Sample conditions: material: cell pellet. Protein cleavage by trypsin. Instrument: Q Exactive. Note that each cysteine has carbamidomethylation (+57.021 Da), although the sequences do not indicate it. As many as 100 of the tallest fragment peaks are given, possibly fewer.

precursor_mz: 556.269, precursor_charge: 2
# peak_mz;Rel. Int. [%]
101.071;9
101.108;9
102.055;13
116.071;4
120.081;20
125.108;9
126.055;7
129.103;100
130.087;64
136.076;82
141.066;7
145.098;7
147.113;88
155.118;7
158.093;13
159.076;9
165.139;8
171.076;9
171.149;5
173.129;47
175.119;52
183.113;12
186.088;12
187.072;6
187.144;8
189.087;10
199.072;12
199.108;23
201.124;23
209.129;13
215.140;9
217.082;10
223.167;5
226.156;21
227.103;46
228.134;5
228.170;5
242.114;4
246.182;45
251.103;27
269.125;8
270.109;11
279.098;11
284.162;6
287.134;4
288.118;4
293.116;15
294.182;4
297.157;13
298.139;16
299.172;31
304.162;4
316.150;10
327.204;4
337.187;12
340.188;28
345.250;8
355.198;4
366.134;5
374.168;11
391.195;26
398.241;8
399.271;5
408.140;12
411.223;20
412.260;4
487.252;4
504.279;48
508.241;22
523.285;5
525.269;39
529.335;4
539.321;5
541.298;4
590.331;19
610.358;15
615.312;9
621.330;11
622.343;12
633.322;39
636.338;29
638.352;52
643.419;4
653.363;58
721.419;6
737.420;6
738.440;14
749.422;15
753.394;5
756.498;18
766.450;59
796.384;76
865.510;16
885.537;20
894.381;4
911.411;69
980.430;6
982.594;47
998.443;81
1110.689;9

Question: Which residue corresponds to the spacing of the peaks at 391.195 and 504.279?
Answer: The separation is 113.084, consistent with leucine or isoleucine (L/I) at residue mass 113.084.

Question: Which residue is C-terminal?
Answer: Arginine (R).

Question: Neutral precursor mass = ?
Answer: 1110.523 Da, obtained as 2 × (m/z − 1.00728).

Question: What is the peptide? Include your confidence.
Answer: LSDYELSER
Certainty: 99%
Other contenders: none

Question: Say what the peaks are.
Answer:
136.076: Imm-Y
998.443: y8
796.384: y6
911.411: y7
175.119: y1
504.279: y4
173.129: a2
633.322: y5
391.195: y3
201.124: b2
298.139: b3-H2O
158.093: y1-NH3
102.055: Imm-E
408.140: int. DYE
183.113: b2-H2O
374.168: y3-NH3
316.150: b3
615.312: y5-H2O
980.430: y8-H2O
894.381: y7-NH3
487.252: y4-NH3
287.134: y2-NH3
304.162: y2
Likely also present: KPELANIVVK, 2+, precursor 555.85. Ions: y1 147.113, b2 226.156, y2 246.182, y3 345.250, b3 355.198, b5 539.321, y6 643.419, b6 653.363, y7 756.498, b7 766.450, b8 865.510, y8 885.537, y9 982.594